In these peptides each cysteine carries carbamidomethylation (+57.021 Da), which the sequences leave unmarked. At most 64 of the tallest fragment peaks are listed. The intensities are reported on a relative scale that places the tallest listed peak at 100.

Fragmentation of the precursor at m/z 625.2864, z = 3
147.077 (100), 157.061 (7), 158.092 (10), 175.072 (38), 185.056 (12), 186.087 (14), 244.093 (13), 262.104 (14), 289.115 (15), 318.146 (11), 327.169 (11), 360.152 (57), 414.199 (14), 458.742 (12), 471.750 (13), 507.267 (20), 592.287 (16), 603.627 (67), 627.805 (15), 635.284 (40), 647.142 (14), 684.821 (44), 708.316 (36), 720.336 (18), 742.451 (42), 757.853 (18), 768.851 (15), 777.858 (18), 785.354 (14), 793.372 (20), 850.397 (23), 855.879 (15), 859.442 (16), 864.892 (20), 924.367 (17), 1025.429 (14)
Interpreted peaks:
147.077	y1
262.104	y2
1025.429	y9
708.316	y12(2+)
757.853	y13(2+)
793.372	y14(2+)
850.397	y15(2+)
175.072	b2
289.115	b3
360.152	b4
244.093	y2-H2O
157.061	b2-H2O
855.879	b16-NH3(2+)
158.092	internal-NA-CO
186.087	internal-NA
Sequence: SSNAVYRAPSNHQEADQ (confidence 90%)
Chemical formula: C76H116N26O30 | Monoisotopic mass: 1872.8351 Da | Precursor error: +1.2 ppm | Explained intensity: 47% | Bond coverage: 7 of 16 | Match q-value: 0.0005 | Protein match: Equilibrative nucleoside transporter 3 (Slc29a3, Q99P65) | Residues: 12-28 | Neutral mass: 1872.837 Da | Residues whose order the peaks leave open: Y6-A8, P9-A15

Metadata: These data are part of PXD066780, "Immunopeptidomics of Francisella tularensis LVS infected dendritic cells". These are peptides measured without any protease digest. The mass spectrometer was Q Exactive.